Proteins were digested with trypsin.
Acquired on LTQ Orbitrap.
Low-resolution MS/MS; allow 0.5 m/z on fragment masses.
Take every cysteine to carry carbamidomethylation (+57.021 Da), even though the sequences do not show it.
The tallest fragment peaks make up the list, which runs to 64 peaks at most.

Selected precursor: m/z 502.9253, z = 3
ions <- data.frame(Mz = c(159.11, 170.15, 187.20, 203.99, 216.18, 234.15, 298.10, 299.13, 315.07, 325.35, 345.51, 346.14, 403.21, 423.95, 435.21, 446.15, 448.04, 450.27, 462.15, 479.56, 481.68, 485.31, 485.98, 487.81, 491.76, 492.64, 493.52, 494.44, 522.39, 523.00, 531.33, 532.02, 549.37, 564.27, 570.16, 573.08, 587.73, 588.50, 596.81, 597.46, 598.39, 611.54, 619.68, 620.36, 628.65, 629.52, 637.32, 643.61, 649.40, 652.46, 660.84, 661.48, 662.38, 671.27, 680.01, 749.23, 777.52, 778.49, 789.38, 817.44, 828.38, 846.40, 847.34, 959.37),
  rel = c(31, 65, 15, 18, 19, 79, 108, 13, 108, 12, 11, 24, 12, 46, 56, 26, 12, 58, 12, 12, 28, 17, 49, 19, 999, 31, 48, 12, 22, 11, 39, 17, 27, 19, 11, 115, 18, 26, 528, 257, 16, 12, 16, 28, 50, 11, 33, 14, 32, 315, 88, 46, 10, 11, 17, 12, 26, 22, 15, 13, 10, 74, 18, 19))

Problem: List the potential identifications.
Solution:
1) WQMSKPSLVSESK: 0.99

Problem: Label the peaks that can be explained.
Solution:
596.81: y11 2+
573.08: b10 2+
315.07: b2
298.10: b2-NH3
660.84: y12 2+
234.15: y2
846.40: y8
450.27: y4
423.95: y8 2+
637.32: b11 2+
549.37: y5
446.15: b3
346.14: y3-NH3
522.39: y10-H2O 2+
847.34: y8 iso1

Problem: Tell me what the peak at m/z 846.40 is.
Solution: The identity of the m/z 846.40 peak is y8: the last 8 residues (PSLVSESK), charge 1+.

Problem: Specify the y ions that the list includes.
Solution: y2, y4, y5, y8, y11 and y12.

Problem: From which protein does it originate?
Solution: MPN domain-containing protein (OsJ_17229, B9FMM1), residues 1806 to 1818; number of other genes with the same peptide: 5.